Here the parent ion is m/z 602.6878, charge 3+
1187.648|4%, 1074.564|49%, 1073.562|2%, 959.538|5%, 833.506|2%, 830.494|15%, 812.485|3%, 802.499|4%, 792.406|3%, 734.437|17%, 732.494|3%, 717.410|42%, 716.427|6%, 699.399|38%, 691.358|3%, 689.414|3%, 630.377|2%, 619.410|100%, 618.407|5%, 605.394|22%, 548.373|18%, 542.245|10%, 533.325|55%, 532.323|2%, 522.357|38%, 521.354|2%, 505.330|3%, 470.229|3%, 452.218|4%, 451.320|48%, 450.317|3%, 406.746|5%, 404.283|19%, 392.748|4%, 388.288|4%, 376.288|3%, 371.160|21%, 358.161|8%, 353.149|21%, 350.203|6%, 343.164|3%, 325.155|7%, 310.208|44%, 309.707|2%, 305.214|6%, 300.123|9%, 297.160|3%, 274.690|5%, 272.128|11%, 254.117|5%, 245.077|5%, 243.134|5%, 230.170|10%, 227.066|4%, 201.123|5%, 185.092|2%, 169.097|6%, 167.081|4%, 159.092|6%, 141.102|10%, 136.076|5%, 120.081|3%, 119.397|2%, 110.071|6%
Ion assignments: y1 +K[TMTpro] at 451.32; y2 +A at 522.36; y3 +P at 619.41; y3^2 at 310.21; y4 +L at 732.49; b1 +[TMTpro]-V at 404.28; b2 +E at 533.33; b3 +P at 630.38; b4 +S at 717.41; b5 +L at 830.49; b6 +E at 959.54; b7 +D at 1074.56; b8 +L at 1187.65; b4-18 at 699.40; b5-18 at 812.49; a1 at 376.29; a2 at 505.33; a4 at 689.41; a5 at 802.50; internal PA-28 at 141.10; internal PS-18 at 167.08; internal PA at 169.10; internal PS at 185.09; internal SL at 201.12; internal ED-18 at 227.07; internal LE at 243.13; internal ED at 245.08; internal LED at 358.16; internal PSLED at 542.25; whole tag at 305.21
Rank 1: [TMTpro]-VEPSLEDLPAK[TMTpro]
Match confidence: very strong, 99%
Elemental formula: C69[13C]14H138N14[15N]4O25
Cleavages seen: 10 of 10
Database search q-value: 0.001
From protein: Ermin (Ermn, Q5EBJ4)
Residues: 45-55
Species: Mus musculus

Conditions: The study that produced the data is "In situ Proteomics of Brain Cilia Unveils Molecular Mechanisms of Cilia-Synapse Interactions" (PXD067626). In terms of species, the sample is from Mus musculus. Recorded for this sample: extract: streptavidin-enriched biotinylated proteins; fraction: fraction 4. Protease for the digest: trypsin. These are HCD spectra.